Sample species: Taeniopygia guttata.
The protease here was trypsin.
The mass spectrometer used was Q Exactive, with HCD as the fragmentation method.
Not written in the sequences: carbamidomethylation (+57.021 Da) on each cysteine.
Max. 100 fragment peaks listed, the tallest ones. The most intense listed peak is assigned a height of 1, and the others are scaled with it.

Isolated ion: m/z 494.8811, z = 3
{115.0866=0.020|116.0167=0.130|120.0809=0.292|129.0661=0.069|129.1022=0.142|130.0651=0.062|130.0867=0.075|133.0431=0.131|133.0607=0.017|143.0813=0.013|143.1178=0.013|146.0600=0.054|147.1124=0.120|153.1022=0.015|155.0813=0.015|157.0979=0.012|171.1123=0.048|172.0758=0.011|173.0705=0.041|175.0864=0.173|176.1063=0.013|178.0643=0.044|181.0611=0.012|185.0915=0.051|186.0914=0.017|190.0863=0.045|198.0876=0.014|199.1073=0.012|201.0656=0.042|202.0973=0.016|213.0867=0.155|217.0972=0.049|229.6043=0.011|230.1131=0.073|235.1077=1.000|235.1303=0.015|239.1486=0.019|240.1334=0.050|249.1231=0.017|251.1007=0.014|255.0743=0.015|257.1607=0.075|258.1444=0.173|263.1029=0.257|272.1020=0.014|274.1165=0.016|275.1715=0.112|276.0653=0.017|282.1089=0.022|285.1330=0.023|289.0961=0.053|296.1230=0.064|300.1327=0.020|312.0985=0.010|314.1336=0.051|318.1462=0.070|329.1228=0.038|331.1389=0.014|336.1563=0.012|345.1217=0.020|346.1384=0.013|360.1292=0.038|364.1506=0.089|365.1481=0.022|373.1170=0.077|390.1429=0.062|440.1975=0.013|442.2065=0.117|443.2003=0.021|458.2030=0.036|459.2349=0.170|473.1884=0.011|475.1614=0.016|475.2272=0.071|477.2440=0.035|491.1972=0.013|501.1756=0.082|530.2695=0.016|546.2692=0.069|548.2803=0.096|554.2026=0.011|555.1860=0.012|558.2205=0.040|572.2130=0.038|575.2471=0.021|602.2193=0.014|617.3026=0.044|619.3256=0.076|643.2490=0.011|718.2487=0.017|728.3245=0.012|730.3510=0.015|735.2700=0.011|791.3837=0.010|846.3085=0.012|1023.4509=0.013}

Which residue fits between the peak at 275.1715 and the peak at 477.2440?
The step is 202.0725; tryptophan (W) with oxidation has residue mass 202.0742 and matches it.

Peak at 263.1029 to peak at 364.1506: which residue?
A residue mass of 101.0477, that of threonine (T), matches the observed gap of 101.0477.

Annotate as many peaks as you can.
115.0866 is int. AA-CO, 120.0809 is immonium F, 129.1022 is y1-H2O, 130.0867 is y1-NH3, 133.0431 is immonium C(cam), 143.0813 is int. AA, 147.1124 is y1, 171.1123 is int. TP-CO, 185.0915 is int. PD-CO, 199.1073 is int. TP, 213.0867 is int. PD, 235.1077 is a2, 249.1231 is int. FT, 257.1607 is y2-H2O, 258.1444 is y2-NH3, 263.1029 is b2, 274.1165 is int. AW[Oxidation], 275.1715 is y2, 276.0653 is int. DC, 289.0961 is int. CQ, 296.1230 is int. TPD-H2O, 314.1336 is int. TPD, 331.1389 is int. W[Oxidation]Q, 336.1563 is a3, 346.1384 is b3-H2O, 364.1506 is b3, 373.1170 is int. PDC, 443.2003 is b4-H2O, 459.2349 is y3-H2O, 475.1614 is int. DCQA, 477.2440 is y3, 501.1756 is int. PDCQ, 530.2695 is y4-H2O, 548.2803 is y4, 558.2205 is b5-H2O, 572.2130 is int. PDCQA, 619.3256 is y5, 643.2490 is int. PDCQAA, 718.2487 is b6-H2O, 730.3510 is y6-NH3, 846.3085 is b7-H2O

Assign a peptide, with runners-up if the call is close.
DFTPDCQAAW[Oxidation]QK
Match confidence: 0.90
Next best: n/a